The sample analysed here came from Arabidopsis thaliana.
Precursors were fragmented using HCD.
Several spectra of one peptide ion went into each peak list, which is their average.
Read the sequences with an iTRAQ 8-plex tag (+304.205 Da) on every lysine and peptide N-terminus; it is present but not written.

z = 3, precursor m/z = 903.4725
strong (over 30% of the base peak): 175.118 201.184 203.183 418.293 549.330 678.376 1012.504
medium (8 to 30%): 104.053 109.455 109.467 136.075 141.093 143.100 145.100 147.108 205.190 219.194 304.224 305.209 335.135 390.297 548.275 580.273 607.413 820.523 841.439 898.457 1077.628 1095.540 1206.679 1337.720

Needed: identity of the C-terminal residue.
R = arginine.

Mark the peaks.
175.118 (y1), 607.413 (y2), 820.523 (y4), 1077.628 (y6), 1206.679 (y7), 1337.720 (y8), 418.293 (b1), 549.330 (b2), 678.376 (b3), 841.439 (b4), 898.457 (b5), 1012.504 (b6), 1095.540 (b7-CH4SO), 390.297 (a1), 335.135 (YGN internal), 104.053 (immonium M), 136.075 (immonium Y), 305.209 (tag ion)

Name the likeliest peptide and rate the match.
LMEYGNM(+15.99)LVMEQENVKR
P(correct): 98%

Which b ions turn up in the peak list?
b1, b2, b3, b4, b5 and b6.

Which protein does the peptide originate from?
Ribulose bisphosphate carboxylase/oxygenase activase, chloroplastic (RCA, P10896), residues 393 to 409.

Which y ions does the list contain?
y1, y2, y4, y6, y7 and y8.

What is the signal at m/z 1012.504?
m/z 1012.504 is due to b6, that is, the first 6 residues (LMEYGN), charge 1+.